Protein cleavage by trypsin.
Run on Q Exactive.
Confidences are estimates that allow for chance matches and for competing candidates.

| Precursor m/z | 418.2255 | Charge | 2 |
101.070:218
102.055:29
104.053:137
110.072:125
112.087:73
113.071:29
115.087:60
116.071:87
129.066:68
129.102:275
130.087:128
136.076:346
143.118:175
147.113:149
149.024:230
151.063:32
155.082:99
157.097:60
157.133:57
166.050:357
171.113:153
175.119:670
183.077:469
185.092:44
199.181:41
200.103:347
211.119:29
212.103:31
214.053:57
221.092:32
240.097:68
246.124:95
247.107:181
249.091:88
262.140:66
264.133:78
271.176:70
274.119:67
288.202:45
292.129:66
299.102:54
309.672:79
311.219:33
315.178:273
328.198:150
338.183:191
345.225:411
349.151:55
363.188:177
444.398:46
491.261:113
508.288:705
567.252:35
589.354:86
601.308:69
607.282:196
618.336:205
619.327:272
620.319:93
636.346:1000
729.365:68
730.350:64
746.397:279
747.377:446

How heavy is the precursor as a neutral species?
The value is 834.436 Da, the product of (m/z − 1.00728) and 2.

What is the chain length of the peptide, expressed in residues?
A total of 7 residues.

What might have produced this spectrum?
#1 AQQYGLR (99%)

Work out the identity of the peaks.
101.070,Q immonium
112.087,R-NH3 immonium
136.076,Y immonium
143.118,internal-GL-CO
171.113,internal-GL
175.119,y1+
183.077,b2-NH3+
200.103,b2+
221.092,internal-YG
264.133,internal-QY-CO
271.176,y2-NH3+
288.202,y2+
292.129,internal-QY
328.198,y3-NH3+
345.225,y3+
349.151,internal-QYG
491.261,y4-NH3+
508.288,y4+
636.346,y5+
747.377,y6-NH3+

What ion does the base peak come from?
m/z 636.346 represents y5+, namely the last 5 residues (QYGLR), charge 1+.

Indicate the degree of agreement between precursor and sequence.
The deviation from the calculated m/z of 418.2247 is +2.0 ppm.